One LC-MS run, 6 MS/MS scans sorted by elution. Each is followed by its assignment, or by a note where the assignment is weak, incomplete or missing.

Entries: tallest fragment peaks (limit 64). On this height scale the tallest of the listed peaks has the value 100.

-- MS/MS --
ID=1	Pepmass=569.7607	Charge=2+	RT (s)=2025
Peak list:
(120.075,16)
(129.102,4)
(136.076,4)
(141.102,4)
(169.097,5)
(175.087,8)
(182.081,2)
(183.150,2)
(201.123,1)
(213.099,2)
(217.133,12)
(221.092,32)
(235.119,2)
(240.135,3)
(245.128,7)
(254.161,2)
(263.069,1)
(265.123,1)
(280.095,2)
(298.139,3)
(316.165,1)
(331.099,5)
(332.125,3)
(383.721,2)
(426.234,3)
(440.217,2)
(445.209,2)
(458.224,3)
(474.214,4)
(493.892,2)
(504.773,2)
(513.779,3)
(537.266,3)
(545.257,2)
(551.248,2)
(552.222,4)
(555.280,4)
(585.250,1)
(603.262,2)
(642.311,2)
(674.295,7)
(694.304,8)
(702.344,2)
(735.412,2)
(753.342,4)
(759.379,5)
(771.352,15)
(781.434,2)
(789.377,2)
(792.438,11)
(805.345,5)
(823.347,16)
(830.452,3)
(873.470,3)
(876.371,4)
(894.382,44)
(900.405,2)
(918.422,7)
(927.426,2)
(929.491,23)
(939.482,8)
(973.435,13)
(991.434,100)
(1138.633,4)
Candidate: FPAEKM[Oxidation]DDAV
Assignment confidence: 90%
Modifications: oxidation on M6
Intensity explained: 50%
Ion assignments:
y9: 991.434
y8: 894.382
y7: 823.347
y9-18: 973.435
a2: 217.133
y6: 694.304
b2: 245.128
y7-18: 805.345
int PA: 169.097
y8-18: 876.371
int PA-28: 141.102
int PAE: 298.139
int PAEK: 426.234
b4: 445.209
b3: 316.165
int M[Oxidation]D: 263.069

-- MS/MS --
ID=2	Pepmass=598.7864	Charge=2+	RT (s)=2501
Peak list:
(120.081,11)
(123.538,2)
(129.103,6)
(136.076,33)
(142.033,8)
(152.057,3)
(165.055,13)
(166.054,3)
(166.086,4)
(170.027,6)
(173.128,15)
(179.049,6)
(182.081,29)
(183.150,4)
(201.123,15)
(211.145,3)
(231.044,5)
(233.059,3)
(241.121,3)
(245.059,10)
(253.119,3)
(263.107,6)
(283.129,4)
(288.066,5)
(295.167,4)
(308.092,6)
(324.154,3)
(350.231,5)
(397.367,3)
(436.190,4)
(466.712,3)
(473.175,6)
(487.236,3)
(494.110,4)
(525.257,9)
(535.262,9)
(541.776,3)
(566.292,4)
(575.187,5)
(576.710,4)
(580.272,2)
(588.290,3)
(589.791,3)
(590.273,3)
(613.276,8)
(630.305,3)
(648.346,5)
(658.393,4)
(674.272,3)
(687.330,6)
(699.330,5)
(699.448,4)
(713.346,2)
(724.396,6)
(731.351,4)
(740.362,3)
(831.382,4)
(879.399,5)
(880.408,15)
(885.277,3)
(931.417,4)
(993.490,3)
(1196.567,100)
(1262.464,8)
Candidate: unknown

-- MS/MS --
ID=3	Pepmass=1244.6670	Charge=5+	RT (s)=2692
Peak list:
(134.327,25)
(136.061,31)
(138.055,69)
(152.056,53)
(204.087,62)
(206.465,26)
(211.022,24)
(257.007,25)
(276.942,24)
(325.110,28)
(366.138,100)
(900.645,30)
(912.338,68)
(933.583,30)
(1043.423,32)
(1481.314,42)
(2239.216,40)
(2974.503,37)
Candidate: no reliable match

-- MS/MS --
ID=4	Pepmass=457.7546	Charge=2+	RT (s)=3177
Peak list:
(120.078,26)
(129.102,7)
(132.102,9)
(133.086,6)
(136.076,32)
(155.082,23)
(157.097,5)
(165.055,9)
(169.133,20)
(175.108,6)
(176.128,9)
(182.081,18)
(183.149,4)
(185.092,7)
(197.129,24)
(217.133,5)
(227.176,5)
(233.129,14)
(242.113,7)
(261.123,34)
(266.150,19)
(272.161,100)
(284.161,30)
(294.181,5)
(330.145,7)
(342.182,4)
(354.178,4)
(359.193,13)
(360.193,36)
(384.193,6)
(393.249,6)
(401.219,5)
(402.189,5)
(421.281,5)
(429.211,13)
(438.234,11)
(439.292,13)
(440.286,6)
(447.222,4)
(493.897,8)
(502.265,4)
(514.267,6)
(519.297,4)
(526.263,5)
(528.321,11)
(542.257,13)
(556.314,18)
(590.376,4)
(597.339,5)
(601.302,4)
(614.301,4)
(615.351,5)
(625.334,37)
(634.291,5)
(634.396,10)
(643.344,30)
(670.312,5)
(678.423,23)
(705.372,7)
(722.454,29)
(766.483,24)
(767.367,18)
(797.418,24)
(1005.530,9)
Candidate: YPVPVSPGV
Assignment confidence: 95%
Modifications: none
Intensity explained: 60%
Ion assignments:
y3: 272.161
b6-18: 625.334
b3: 360.193
b2: 261.123
imm Y: 136.076
b6: 643.344
int PVS: 284.161
b8: 797.418
int PV: 197.129
int PG: 155.082
int PV-28: 169.133
int PVS-18: 266.150
b5: 556.314
a2: 233.129
y4: 359.193
int PVSPG: 438.234
a5: 528.321
int SPG: 242.113
int SP: 185.092
y2: 175.108
int PVPV: 393.249
int PVP: 294.181
y2-18: 157.097
a6: 615.351
b3-18: 342.182

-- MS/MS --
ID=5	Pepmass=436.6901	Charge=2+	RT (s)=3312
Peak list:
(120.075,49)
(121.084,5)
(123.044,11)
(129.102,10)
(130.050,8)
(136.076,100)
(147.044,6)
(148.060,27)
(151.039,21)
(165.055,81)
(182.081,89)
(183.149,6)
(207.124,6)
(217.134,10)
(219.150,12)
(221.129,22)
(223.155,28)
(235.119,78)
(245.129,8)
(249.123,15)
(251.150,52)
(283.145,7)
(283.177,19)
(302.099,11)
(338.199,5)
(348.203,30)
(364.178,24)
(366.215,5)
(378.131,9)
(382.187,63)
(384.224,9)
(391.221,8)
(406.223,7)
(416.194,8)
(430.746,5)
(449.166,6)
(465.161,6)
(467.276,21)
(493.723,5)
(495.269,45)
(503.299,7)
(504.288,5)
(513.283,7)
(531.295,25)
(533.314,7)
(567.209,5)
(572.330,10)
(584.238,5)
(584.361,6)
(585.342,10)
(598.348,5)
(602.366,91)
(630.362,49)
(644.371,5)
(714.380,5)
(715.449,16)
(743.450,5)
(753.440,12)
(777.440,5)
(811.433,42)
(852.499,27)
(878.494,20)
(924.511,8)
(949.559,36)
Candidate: not identified
Some peaks fit a peptide that may have been co-isolated: FPHLPGKTFVY/3 at m/z 435.91, with y1 182.081, b2 245.129, b3 382.187, b4 495.269, y6 714.380, b7 777.440, y7 811.433, b8 878.494

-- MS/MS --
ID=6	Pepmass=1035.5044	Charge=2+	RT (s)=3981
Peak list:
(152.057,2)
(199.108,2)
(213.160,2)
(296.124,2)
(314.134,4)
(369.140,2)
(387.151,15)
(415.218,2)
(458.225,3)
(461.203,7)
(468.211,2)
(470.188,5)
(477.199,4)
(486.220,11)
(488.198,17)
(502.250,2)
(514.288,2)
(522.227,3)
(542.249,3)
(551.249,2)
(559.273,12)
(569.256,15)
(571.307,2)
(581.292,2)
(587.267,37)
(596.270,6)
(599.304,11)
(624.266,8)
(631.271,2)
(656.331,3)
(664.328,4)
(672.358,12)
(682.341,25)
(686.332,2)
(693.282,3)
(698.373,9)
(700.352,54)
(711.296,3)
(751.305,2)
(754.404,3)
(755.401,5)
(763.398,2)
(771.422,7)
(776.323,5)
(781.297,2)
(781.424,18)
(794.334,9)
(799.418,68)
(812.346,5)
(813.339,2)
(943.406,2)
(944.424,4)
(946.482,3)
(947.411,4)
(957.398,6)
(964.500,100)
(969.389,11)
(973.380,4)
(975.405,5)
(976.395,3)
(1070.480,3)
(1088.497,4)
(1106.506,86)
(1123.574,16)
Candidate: unidentified

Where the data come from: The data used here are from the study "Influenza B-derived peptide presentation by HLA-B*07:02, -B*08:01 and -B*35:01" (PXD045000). Sample origin: Homo sapiens. Conditions of this sample: strain: C1R.B*35:01; material: B-lymphoblastoid cells; genotype: transfected with HLA-B*35:01; treatment: uninfected; extract: HLA class I peptides immunopurified with W6/32 antibody; fraction: pool 6. Enzyme field: none; sample not digested. The instrument in this experiment was Q Exactive.